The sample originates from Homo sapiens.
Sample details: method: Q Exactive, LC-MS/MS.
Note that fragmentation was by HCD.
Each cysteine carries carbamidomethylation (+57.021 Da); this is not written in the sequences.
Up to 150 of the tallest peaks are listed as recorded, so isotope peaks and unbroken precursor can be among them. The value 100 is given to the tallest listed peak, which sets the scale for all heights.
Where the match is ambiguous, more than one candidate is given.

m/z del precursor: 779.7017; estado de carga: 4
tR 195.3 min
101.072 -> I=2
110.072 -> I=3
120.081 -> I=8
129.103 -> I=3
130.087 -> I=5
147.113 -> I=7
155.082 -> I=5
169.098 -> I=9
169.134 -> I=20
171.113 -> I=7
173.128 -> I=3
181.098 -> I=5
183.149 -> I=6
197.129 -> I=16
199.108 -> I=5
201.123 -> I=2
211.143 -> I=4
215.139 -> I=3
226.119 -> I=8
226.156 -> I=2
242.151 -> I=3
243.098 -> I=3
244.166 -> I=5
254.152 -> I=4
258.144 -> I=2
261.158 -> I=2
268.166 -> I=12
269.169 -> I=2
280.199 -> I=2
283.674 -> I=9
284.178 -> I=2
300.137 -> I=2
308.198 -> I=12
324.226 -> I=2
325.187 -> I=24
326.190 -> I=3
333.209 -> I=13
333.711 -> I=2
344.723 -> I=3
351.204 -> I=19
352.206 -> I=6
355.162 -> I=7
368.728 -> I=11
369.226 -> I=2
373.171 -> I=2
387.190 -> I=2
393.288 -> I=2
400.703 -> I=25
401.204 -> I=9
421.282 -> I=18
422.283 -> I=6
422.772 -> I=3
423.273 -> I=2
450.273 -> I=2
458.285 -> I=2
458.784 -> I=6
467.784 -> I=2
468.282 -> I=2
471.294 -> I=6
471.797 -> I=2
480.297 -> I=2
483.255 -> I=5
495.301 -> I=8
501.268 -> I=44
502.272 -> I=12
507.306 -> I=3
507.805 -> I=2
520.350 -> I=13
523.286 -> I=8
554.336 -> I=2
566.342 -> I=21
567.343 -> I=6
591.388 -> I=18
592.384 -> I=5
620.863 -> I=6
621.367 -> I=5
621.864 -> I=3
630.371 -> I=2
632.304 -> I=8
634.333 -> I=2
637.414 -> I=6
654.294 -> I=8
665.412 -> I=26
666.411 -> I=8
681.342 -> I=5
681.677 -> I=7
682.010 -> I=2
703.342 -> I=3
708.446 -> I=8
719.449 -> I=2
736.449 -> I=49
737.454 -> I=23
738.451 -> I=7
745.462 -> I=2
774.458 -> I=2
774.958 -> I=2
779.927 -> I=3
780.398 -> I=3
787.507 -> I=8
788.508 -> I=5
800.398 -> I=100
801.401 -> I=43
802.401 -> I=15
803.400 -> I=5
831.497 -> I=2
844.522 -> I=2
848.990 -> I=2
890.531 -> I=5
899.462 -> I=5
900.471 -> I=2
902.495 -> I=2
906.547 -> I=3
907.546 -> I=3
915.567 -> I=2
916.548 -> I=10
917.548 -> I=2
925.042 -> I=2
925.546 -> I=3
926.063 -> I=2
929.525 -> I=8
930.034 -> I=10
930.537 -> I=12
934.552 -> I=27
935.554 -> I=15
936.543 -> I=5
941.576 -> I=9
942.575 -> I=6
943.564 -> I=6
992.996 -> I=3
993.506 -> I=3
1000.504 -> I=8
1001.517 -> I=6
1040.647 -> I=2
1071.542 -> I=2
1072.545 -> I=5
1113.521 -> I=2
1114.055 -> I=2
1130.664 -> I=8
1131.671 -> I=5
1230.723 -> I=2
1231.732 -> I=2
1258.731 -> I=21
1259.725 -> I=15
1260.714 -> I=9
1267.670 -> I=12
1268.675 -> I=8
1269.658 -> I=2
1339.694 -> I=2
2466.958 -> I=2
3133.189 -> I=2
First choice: RAPAVAVAPTPVQPPIIVAPVATVPAMPQEK
Confidence: 99%
Modified residues: none
Chemical formula: C143H239N37O38S
Calculated mass: 3114.7627 Da
Error: +4.8 ppm
Species: Homo sapiens
Precursor neutral mass: 3114.778 Da
Order not fixed by the main ion series: R1-V5, P9-T10, P11-V12, P14-A19, P20-V21, P28-E30
Assignments:
m/z 147.113: y1 +K
m/z 501.268: y4 +PQE
m/z 632.304: y5 +M
m/z 703.342: y6 +A
m/z 800.398: y7 +P
m/z 400.703: y7++
m/z 899.462: y8 +V
m/z 1000.504: y9 +T
m/z 1071.542: y10 +A
m/z 1267.670: y12 +PV
m/z 634.333: y12++
m/z 929.525: y18++
m/z 495.301: b5
m/z 566.342: b6 +A
m/z 283.674: b6++
m/z 665.412: b7 +V
m/z 333.209: b7++
m/z 736.449: b8 +A
m/z 368.728: b8++
m/z 934.552: b10 +PT
m/z 467.784: b10++
m/z 1130.664: b12 +PV
m/z 1258.731: b13 +Q
m/z 925.042: b19++
m/z 129.103: y1-H2O
m/z 130.087: y1-NH3
m/z 258.144: y2-H2O
m/z 387.190: y3-NH3
m/z 483.255: y4-H2O
m/z 916.548: b10-H2O
m/z 507.306: b11-H2O++
m/z 620.863: b13-H2O++
m/z 774.458: b16-H2O++
m/z 774.958: b16-NH3++
m/z 831.497: b17-NH3++
m/z 637.414: a7
m/z 906.547: a10
m/z 1230.723: a13
m/z 169.098: int. AP
m/z 169.134: int. PV-CO
m/z 171.113: int. AV
m/z 173.128: int. TV-CO
m/z 181.098: int. PT-H2O
m/z 183.149: int. PI-CO
m/z 197.129: int. PV
m/z 199.108: int. PT
m/z 201.123: int. TV
m/z 211.143: int. PI
m/z 226.119: int. QP
m/z 242.151: int. AVA
m/z 268.166: int. PAV
m/z 300.137: int. PAM
m/z 308.198: int. PPI
m/z 324.226: int. PII
m/z 325.187: int. PVQ
m/z 355.162: int. PQE
m/z 421.282: int. PPII
m/z 468.282: int. PVATV
m/z 520.350: int. PPIIV
m/z 523.286: int. PTPVQ
m/z 591.388: int. PPIIVA
m/z 654.294: int. PAMPQE
m/z 101.072: imm. Q
m/z 269.169: int. PAV M+1
m/z 284.178: b6++ M+1
m/z 326.190: int. PVQ M+1
m/z 333.711: b7++ M+1
m/z 369.226: b8++ M+1
m/z 401.204: y7++ M+1
m/z 422.283: int. PPII M+1
m/z 502.272: y4 M+1
m/z 507.805: b11-H2O++ M+1
m/z 567.343: b6 M+1
m/z 621.367: b13-H2O++ M+1
m/z 621.864: b13-H2O++ M+2
m/z 666.411: b7 M+1
m/z 737.454: b8 M+1
m/z 801.401: y7 M+1
m/z 802.401: y7 M+2
m/z 803.400: y7 M+3
m/z 900.471: y8 M+1
m/z 907.546: a10 M+1
m/z 917.548: b10-H2O M+1
m/z 925.546: b19++ M+1
m/z 930.034: y18++ M+1
m/z 930.537: y18++ M+2
m/z 935.554: b10 M+1
m/z 1131.671: b12 M+1
m/z 1231.732: a13 M+1
m/z 1259.725: b13 M+1
m/z 1268.675: y12 M+1